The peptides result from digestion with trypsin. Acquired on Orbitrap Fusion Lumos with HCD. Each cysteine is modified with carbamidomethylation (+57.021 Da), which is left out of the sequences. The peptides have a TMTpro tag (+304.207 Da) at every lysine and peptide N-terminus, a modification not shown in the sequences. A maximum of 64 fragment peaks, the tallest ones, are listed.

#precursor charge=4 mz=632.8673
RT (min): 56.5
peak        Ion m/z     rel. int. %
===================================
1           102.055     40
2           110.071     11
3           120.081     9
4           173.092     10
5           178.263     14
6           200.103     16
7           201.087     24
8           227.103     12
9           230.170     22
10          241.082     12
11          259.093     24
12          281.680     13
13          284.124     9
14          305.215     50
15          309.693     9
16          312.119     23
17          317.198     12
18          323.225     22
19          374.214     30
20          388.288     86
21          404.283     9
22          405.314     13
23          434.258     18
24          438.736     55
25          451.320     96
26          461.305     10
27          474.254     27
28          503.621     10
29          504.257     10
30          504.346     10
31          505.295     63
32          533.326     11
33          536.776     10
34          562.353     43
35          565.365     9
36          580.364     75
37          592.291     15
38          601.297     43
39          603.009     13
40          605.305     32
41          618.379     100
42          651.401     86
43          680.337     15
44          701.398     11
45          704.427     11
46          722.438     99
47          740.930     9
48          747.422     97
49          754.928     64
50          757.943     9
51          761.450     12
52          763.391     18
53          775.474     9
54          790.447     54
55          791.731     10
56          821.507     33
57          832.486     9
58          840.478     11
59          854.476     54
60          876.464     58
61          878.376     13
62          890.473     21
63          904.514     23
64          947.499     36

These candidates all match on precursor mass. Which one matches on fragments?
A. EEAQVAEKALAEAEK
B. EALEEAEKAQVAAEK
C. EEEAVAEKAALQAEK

Option B: EALEEAEKAQVAAEK.

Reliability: 99%
Identified fragments:
ion	m/z
y1	451.320
y2	580.364
y3	651.401
y4	722.438
y5	821.507
b1	434.258
b2	505.295
b3	618.379
b4	747.422
b5	876.464
b6	947.499
b8++	754.928
b9++	790.447
b10++	854.476
y2-H2O	562.353
y2-H2O++	281.680
y3-H2O++	317.198
y4-H2O	704.427
internal-EA-CO	173.092
internal-AQ	200.103
internal-EA	201.087
internal-EE-H2O	241.082
internal-EE	259.093
internal-KA	504.346
internal-EKAQ	761.450
imm(E)	102.055
whole tag	305.215